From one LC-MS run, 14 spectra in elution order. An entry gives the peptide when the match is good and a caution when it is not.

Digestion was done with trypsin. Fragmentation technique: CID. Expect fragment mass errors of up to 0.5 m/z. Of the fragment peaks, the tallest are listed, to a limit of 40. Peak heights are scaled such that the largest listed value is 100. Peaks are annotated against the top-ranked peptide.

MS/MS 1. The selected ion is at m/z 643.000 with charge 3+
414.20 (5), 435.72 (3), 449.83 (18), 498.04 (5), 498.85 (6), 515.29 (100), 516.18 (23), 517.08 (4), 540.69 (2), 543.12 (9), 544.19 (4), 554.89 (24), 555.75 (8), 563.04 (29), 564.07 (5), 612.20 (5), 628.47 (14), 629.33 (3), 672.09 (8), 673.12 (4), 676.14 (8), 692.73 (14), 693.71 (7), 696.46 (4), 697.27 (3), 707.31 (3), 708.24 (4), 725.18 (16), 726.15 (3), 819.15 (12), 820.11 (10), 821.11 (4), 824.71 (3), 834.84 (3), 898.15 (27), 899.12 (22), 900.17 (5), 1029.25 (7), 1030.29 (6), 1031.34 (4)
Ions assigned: 543.12 y5; 672.09 y6; 819.15 y7; 1029.25 y9; 515.29 y9^2+; 824.71 y15^2+; 898.15 b8; 449.83 b8^2+; 498.04 b9^2+; 554.89 b10^2+; 628.47 b11^2+; 692.73 b12^2+; 544.19 y5 iso1; 673.12 y6 iso1
Matches:
* DYKEPPPAPLFEPGELK, probability 99%
Share of listed intensity explained: 56%
Stretches of unproven order: D1-Y2, K3-A8, P13-K17

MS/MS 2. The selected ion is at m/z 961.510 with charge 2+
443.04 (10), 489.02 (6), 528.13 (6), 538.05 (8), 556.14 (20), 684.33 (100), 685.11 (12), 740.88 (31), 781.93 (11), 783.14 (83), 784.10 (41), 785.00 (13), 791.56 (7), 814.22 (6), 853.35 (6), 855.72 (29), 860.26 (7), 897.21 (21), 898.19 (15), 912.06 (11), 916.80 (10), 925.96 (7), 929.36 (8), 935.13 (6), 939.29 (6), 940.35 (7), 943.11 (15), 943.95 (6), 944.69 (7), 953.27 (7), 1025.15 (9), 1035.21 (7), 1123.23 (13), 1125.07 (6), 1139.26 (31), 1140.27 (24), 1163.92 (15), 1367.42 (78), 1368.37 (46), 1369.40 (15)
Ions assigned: 783.14 y7; 897.21 y8; 1123.23 y10; 684.33 b6; 912.06 b8; 1025.15 b9; 1139.26 b10; 781.93 b7-17 or y14-18^2+; 784.10 y7 iso1; 898.19 y8 iso1; 1140.27 b10 iso1
Matches:
* (ac)-VLSNDIDLLNPPAELEK, probability 90%
Share of listed intensity explained: 47%
Stretches of unproven order: V1-I6, P11-K17

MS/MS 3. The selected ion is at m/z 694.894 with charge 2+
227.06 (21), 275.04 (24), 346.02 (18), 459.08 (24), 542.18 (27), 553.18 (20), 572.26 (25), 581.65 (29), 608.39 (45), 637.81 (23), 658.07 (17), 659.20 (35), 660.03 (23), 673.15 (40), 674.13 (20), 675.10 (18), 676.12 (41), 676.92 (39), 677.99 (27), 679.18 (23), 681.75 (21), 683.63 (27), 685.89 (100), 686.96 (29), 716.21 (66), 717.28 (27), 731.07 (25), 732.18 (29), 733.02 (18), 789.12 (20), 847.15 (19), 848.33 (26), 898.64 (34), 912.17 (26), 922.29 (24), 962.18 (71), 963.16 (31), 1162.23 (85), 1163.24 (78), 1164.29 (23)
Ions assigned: 275.04 y3; 346.02 y4; 459.08 y5; 572.26 y6; 659.20 y7; 716.21 y8; 847.15 y9; 962.18 y10; 1162.23 y12; 581.65 y12^2+; 227.06 b2; 542.18 b5; 673.15 b6; 912.17 b9-18; 685.89 precursor-18^2+; 674.13 b6 iso1; 717.28 y8 iso1; 963.16 y10 iso1; 1163.24 y12 iso1
Matches:
* LISLDMGSLLAGAK, probability 99%
Share of listed intensity explained: 58%
Stretches of unproven order: S3-L4, G12-K14

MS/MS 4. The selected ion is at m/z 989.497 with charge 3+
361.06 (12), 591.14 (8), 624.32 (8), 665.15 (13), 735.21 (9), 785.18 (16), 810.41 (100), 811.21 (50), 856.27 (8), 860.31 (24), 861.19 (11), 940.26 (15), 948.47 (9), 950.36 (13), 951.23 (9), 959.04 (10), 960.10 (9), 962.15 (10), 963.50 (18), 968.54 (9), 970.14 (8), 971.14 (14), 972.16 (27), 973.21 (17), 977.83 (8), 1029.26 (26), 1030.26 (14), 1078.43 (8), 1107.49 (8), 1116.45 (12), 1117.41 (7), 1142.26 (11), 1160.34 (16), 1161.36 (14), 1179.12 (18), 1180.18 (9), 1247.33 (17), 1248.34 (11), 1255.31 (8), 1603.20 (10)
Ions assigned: 361.06 y3; 735.21 y7; 1160.34 y11; 624.32 y12^2+; 963.50 y18^2+; 1078.43 y20^2+; 940.26 b9; 1142.26 b11; 860.31 b16^2+; 1116.45 b21^2+; 1107.49 b21-18^2+; 1161.36 y11 iso1
Matches:
* APNGDAWVETTTGQQYSPSQIGAFVLTK, probability 90%
Share of listed intensity explained: 25%
Stretches of unproven order: A1-V8, T12-Y16, P18-I21, G22-V25, L26-K28

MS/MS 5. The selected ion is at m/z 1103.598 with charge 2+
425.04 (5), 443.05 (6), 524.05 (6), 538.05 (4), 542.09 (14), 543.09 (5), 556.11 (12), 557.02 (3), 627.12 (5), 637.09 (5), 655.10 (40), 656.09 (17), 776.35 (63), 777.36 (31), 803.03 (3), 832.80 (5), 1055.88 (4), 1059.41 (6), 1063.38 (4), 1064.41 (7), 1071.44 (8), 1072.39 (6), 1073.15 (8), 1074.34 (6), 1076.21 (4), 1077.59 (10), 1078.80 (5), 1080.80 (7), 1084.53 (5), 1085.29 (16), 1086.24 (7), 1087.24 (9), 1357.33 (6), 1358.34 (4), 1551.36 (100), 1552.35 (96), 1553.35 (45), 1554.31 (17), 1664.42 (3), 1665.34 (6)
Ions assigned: 1357.33 y13; 1551.36 y15; 776.35 y15^2+; 832.80 y16^2+; 443.05 b4; 542.09 b5; 655.10 b6; 425.04 b4-18; 524.05 b5-18; 637.09 b6-18; 627.12 a6; 543.09 b5 iso1; 656.09 b6 iso1; 1552.35 y15 iso1
Matches:
* EVVDVIPPGPELLVSEGESIK, probability 90%
Share of listed intensity explained: 61%
Stretches of unproven order: E1-D4, G9-K21

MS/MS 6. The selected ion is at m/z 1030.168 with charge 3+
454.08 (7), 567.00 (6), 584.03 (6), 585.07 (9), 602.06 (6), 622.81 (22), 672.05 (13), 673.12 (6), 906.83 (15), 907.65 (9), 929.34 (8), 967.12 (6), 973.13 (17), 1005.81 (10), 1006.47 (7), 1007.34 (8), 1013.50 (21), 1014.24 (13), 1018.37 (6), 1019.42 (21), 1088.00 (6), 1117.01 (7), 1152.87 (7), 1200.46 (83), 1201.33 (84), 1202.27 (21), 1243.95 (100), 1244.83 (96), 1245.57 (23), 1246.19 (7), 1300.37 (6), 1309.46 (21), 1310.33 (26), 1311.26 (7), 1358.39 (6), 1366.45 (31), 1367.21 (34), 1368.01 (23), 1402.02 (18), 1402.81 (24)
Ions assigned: 1005.81 y18^2+; 1088.00 y19^2+; 1200.46 y21^2+; 1243.95 y22^2+; 1309.46 y23^2+; 1366.45 y24^2+; 1402.02 y25^2+; 973.13 y26^3+; 454.08 b5-17
Matches:
* ATIANMSPEYGATMGFFPVDHVTLDYLK, probability 90%
Share of listed intensity explained: 35%
Stretches of unproven order: A1-T2, P8-E9, G11-K28

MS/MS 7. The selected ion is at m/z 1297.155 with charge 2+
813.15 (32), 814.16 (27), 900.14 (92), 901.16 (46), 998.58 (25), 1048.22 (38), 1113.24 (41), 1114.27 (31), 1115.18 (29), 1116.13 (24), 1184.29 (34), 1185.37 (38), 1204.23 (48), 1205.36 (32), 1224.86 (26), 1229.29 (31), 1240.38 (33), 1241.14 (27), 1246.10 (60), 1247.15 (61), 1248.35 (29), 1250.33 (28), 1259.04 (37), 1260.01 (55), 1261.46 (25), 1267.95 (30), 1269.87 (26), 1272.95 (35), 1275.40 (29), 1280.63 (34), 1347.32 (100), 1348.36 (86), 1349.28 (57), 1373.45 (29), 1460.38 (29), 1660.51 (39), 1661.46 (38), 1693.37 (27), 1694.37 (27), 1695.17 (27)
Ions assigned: 813.15 y7; 900.14 y8; 1113.24 y10; 1184.29 y11; 1347.32 y12; 1460.38 y13; 1660.51 y15; 1693.37 b15; 1229.29 b11-17; 901.16 y8 iso1; 1114.27 y10 iso1; 1348.36 y12 iso1; 1661.46 y15 iso1; 1694.37 b15 iso1
Matches:
* NPDDYTQVSLIYANVSPDDILLK, probability 90%
Share of listed intensity explained: 42%
Stretches of unproven order: N1-V8, S9-L10, N14-V15, P17-K23

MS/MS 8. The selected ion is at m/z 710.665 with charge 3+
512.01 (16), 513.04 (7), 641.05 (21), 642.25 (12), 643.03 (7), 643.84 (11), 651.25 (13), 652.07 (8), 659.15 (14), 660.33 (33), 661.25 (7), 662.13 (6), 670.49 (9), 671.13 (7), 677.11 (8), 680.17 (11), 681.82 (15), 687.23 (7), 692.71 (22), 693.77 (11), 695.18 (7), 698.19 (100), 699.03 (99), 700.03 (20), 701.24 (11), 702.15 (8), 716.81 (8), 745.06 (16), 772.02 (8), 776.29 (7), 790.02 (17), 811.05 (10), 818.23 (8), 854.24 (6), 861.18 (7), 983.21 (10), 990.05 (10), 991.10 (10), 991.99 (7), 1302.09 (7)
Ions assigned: 512.01 y4; 641.05 y5; 698.19 y6; 811.05 y7; 670.49 y12^2+; 677.11 b6; 790.02 b7; 861.18 b8; 990.05 b9; 660.33 b12^2+; 716.81 b13^2+; 745.06 b14^2+; 680.17 y6-18; 818.23 y15-18^2+; 659.15 b6-18; 772.02 b7-18; 651.25 b12-18^2+; 983.21 b18-18^2+
Matches:
* EAFEEAIAELDTLGEDSYK, probability 90%
Share of listed intensity explained: 51%
Stretches of unproven order: E1-A6, L10-T12, D16-K19

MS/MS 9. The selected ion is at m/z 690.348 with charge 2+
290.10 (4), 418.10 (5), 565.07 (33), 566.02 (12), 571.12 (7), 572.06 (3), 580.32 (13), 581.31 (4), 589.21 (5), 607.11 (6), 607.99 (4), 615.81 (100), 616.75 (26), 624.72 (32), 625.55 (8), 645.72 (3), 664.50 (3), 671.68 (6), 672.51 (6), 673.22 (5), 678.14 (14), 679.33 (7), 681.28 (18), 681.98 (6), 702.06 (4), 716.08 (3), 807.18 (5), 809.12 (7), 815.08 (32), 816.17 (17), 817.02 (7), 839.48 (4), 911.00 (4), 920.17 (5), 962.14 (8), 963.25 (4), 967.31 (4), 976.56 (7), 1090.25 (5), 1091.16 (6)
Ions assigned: 290.10 y3; 418.10 y4; 565.07 y5; 678.14 y6; 809.12 y7; 571.12 b5; 702.06 b6; 815.08 b7; 962.14 b8; 1090.25 b9; 920.17 y8-18; 681.28 precursor-18^2+; 566.02 y5 iso1; 572.06 b5 iso1; 679.33 y6 iso1; 816.17 b7 iso1; 963.25 b8 iso1
Matches:
* QELAEMIFQSAL, probability 90%
Share of listed intensity explained: 41%
Stretches of unproven order: Q1-E5, S10-L12

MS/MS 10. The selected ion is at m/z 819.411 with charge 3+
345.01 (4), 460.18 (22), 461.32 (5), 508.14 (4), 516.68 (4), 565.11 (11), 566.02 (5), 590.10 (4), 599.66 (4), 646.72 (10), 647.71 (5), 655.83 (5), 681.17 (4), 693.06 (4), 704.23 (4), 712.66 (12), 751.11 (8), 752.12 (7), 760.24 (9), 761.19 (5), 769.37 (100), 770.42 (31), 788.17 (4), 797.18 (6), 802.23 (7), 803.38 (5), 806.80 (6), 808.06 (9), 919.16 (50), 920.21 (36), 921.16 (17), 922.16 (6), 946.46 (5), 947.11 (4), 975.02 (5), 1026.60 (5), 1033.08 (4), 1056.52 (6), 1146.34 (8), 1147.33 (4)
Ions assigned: 345.01 y3; 508.14 y4; 565.11 y5; 751.11 y6; 919.16 y8; 460.18 y8^2+; 516.68 y9^2+; 1146.34 y10; 655.83 b12^2+; 712.66 b13^2+; 769.37 b14^2+; 946.46 b17^2+; 975.02 b18^2+; 1056.52 b19^2+; 590.10 b11-18^2+; 646.72 b12-18^2+; 760.24 b14-18^2+; 566.02 y5 iso1; 920.21 y8 iso1; 1147.33 y10 iso1
Matches:
* LASC(cam)FLDSMATLNLPAWGYGLR, probability 90%
Share of listed intensity explained: 69%
Stretches of unproven order: L1-L12, P15-A16, G20-R22

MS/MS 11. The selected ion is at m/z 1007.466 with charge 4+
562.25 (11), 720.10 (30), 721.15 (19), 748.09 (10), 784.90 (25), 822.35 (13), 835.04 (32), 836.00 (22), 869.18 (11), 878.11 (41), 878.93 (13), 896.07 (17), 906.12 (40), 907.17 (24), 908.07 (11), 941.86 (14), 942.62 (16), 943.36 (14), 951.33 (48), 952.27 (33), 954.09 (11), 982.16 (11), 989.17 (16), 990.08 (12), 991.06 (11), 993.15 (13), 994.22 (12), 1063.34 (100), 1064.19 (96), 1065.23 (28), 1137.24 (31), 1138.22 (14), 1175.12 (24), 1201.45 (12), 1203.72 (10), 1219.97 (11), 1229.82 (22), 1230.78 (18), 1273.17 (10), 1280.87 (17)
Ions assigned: 720.10 y6; 835.04 y7; 993.15 y9; 1063.34 y20^2+; 1137.24 y21^2+; 1201.45 y22^2+; 1229.82 y23^2+; 951.33 b17^2+; 989.17 b9-18; 906.12 y8 or b8; 836.00 y7 iso1; 990.08 b9-18 iso1
Matches:
* FLGPFSEQTPSYLTGEFPGDYGWDTAGLSADPETFAR, probability 90%
Share of listed intensity explained: 41%
Stretches of unproven order: F1-T14, P18-L28, S29-A30, P32-R37

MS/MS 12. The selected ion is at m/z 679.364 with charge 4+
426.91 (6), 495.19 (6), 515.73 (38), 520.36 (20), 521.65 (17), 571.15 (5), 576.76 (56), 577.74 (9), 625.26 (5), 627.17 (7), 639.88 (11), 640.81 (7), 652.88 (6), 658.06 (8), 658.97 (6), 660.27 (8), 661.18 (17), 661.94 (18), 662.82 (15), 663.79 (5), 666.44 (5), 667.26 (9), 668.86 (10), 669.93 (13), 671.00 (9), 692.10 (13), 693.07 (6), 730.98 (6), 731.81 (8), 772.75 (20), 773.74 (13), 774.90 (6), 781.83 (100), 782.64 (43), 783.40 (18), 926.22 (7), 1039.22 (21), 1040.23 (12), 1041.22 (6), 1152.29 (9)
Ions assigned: 692.10 y6; 495.19 y9^2+; 627.17 y11^2+; 781.83 y14^2+; 926.22 b8; 1039.22 b9; 520.36 b9^2+; 1152.29 b10; 576.76 b10^2+; 772.75 y14-18^2+; 693.07 y6 iso1; 1040.23 b9 iso1
Matches:
* LLIDNVEELLPIVYTPTVGEAC(cam)QK, probability 65%
* ILIDNVEELLPIVYTPTVGEAC(cam)QK, probability 25%
The I/L forms fit the peaks equally well.

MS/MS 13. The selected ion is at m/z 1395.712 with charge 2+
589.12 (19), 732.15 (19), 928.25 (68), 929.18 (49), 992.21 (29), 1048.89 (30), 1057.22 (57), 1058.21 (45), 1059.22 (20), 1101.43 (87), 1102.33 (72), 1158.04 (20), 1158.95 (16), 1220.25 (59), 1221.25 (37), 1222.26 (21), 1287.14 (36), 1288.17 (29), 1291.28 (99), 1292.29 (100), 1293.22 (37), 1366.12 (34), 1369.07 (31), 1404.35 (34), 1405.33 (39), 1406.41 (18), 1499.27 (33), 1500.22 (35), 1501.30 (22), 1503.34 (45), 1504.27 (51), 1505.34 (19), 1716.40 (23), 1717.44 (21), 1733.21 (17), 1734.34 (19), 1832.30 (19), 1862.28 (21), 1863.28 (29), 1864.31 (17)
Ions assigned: 732.15 y7; 928.25 y9; 1057.22 y10; 1220.25 y11; 1291.28 y12; 1404.35 y13; 1503.34 y14; 1101.43 y20^2+; 1158.04 y21^2+; 589.12 b6; 1287.14 b12; 1499.27 b14; 929.18 y9 iso1; 1058.21 y10 iso1; 1221.25 y11 iso1; 1288.17 b12 iso1; 1292.29 y12 iso1; 1500.22 b14 iso1
Matches:
* AFADALPSWDNVVIAYEPVWAIGTGK, probability 85%
Share of listed intensity explained: 59%
Stretches of unproven order: A1-A5, P7-V12, P18-V19, W20-K26

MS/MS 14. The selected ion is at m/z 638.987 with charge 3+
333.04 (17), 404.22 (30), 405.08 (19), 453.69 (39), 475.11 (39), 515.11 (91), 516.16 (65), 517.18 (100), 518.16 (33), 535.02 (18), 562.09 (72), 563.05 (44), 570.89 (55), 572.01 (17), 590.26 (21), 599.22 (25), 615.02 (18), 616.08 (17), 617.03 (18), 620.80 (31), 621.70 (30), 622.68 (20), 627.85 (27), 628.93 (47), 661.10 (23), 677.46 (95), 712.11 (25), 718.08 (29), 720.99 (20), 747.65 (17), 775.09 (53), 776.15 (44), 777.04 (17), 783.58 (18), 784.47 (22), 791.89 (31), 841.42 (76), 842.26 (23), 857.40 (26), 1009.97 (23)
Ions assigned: 333.04 y3; 404.22 y4; 475.11 y5; 562.09 y6; 661.10 y7; 718.08 y8; 775.09 y9; 453.69 y10^2+; 783.58 y15^2+; 857.40 y16^2+; 535.02 b4; 570.89 b9^2+; 599.22 b10^2+; 627.85 b11^2+; 677.46 b12^2+; 791.89 b15^2+; 841.42 b16^2+; 617.03 b5-17; 590.26 b10-18^2+; 720.99 b13^2+ or a6
Matches:
* SNFWVDFLMGGVSAAVSK, probability 99%
Share of listed intensity explained: 51%
Stretches of unproven order: S1-N2, V5-L8, S17-K18